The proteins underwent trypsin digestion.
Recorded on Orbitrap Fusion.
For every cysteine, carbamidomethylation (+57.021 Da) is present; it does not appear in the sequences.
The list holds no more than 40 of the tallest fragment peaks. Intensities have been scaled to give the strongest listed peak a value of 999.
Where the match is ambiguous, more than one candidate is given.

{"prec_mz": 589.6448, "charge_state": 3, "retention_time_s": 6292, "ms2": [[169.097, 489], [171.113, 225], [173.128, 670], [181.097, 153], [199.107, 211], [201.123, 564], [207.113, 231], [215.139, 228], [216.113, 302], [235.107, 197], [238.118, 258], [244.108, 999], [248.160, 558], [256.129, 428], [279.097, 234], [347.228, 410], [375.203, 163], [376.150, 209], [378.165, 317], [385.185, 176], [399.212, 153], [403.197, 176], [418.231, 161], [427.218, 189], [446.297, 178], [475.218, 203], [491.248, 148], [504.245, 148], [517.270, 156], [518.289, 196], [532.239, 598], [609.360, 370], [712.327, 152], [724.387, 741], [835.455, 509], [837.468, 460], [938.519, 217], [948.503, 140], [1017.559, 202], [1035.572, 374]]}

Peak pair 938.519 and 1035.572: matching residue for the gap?
A difference of 97.053 is observed; it matches proline (P), residue mass 97.053.

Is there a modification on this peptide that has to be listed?
No reportable modification.

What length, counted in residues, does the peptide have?
A total of 16 residues.

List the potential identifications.
* VTPASFEPTIDYVVTK 0.99

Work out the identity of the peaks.
y2 = 248.16, y3 = 347.23, y4 = 446.30, y5 = 609.36, y6 = 724.39, y7 = 837.47, y8 = 938.52, y9 = 1035.57, y9++ = 518.29, b2 = 201.12, y4-NH3++ = 215.14, y9-H2O = 1017.56, a2 = 173.13, internal PA = 169.10, internal TP-CO = 171.11, internal TP-H2O = 181.10, internal TP = 199.11, internal SF-CO = 207.11, internal SF = 235.11, internal PAS-H2O = 238.12, internal PAS = 256.13, internal DY = 279.10, internal DYV = 378.17, internal PASF = 403.20, internal PTID = 427.22, internal FEPT = 475.22, internal IDYV = 491.25, internal PASFE = 532.24

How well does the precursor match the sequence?
The computed m/z is 589.6452; the error is therefore -0.7 ppm.